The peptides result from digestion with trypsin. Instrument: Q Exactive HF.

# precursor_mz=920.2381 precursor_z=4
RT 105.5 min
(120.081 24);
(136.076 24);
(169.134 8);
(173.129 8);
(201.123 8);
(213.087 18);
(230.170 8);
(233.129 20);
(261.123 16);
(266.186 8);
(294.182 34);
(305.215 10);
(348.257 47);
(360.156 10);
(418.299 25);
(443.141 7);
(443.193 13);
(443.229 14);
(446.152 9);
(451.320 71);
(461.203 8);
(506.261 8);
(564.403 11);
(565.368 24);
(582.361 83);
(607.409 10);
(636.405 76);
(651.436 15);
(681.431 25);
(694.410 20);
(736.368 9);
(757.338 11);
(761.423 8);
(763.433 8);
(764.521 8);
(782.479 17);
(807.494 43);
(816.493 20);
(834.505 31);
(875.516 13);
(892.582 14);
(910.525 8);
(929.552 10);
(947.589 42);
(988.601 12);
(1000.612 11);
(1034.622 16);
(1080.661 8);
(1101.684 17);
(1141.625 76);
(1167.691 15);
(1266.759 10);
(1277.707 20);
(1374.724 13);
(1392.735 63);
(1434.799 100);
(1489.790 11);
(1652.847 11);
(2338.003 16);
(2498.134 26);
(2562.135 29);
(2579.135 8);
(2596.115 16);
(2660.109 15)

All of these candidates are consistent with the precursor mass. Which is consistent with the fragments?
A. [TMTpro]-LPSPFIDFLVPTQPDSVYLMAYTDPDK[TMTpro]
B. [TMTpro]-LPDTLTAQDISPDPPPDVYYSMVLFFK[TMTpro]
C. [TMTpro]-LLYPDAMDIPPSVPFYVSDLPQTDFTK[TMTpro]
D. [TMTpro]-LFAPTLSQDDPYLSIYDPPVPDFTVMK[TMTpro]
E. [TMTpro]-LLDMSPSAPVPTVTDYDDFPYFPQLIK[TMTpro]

Chosen: D ([TMTpro]-LFAPTLSQDDPYLSIYDPPVPDFTVMK[TMTpro]).

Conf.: high, 99%
Fragment assignments: 120.081 is immonium F | 136.076 is immonium Y | 173.129 is internal LS-28 | 201.123 is internal LS | 213.087 is internal DP | 233.129 is internal PY-28 | 261.123 is internal PY | 294.182 is internal PPV | 305.215 is intact tag | 360.156 is internal PDF | 418.299 is b1 | 446.152 is internal SQDD | 451.320 is y1 | 461.203 is internal PDFT | 506.261 is internal PPVPD | 565.368 is b2 | 582.361 is y2 | 636.405 is b3 | 681.431 is y3 | 782.479 is y4 | 816.493 is b5-18 | 834.505 is b5 | 929.552 is y5 | 947.589 is b6 | 1034.622 is b7 | 1141.625 is y7 | 1277.707 is b9 | 1374.724 is b10-18 | 1392.735 is b10 | 1434.799 is y10 | 1489.790 is b11 | 1652.847 is b12